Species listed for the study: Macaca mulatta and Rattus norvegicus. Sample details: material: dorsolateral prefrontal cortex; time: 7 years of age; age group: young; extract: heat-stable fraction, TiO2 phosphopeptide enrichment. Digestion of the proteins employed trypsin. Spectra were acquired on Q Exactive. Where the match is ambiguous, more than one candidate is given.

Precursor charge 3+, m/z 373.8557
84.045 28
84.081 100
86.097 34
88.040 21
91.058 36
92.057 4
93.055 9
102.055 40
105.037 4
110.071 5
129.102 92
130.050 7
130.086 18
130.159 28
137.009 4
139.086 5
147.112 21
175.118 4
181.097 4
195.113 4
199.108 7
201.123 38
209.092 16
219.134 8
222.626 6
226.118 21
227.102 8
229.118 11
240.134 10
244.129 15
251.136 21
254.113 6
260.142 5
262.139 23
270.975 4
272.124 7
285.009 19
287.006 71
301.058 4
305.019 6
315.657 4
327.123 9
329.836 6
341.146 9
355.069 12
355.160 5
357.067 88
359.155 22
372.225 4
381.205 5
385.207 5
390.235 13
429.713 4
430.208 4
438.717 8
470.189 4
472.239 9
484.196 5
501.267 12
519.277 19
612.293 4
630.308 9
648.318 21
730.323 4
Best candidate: DKDLEEKDK (99%)
Mods: none | Explained intensity: 56% | Cleavages seen: 7 of 8 | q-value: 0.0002 | Observed mass: 1118.545 Da | Stretches of unproven order: D1-K2
Ions assigned:
84.045 immonium E-H2O
84.081 immonium K-NH3
86.097 immonium L/I
88.040 a1
102.055 immonium E
129.102 y1-H2O
130.086 y1-NH3
147.112 y1
226.118 b2-H2O
227.102 b2-NH3
244.129 b2
251.136 y4-H2O^2+
260.142 y4^2+
262.139 y2
315.657 y5-H2O^2+
341.146 b3-H2O
359.155 b3
372.225 y3-H2O
381.205 y6^2+
390.235 y3
429.713 b7^2+
430.208 y7-NH3^2+
438.717 y7^2+
472.239 b4
501.267 y4-H2O
519.277 y4
630.308 y5-H2O
648.318 y5
730.323 b6